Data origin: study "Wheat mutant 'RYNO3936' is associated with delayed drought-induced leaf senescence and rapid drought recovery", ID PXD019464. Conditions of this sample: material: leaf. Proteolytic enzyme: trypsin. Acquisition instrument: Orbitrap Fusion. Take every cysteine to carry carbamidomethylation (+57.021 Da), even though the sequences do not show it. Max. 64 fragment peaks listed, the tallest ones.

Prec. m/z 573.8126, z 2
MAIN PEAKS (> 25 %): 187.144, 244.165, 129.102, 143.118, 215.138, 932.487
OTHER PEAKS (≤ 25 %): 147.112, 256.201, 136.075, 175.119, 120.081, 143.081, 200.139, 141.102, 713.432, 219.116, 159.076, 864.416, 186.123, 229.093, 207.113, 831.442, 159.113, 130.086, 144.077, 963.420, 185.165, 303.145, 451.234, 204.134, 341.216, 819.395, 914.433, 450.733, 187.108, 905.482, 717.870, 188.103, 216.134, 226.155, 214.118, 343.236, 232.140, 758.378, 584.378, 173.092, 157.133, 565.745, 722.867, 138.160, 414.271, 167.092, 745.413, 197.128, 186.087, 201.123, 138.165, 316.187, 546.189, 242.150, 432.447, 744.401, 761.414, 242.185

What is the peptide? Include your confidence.
TLTSCGIAVPK
Confidence: confident

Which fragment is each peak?
y1 +K 147.112
y2 +P 244.165
y3 +V 343.236
y4 +A 414.271
y6 +GI 584.378
y7 +C 744.401
y8 +S 831.442
y9 +T 932.487
b2 +TL 215.138
b3 +T 316.187
y1-H2O 129.102
y1-NH3 130.086
y2-H2O 226.155
b2-H2O 197.128
a2 187.144
internal GIA 242.150
internal GIAV 341.216

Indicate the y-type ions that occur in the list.
y1, y2, y3, y4, y6, y7, y8 and y9.

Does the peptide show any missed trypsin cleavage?
No missed sites.

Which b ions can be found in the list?
b2 and b3.

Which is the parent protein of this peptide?
Bifunctional inhibitor/plant lipid transfer protein/seed storage helical domain-containing protein (CFC21_011364, A0A9R1DMZ2), residues 80 to 90.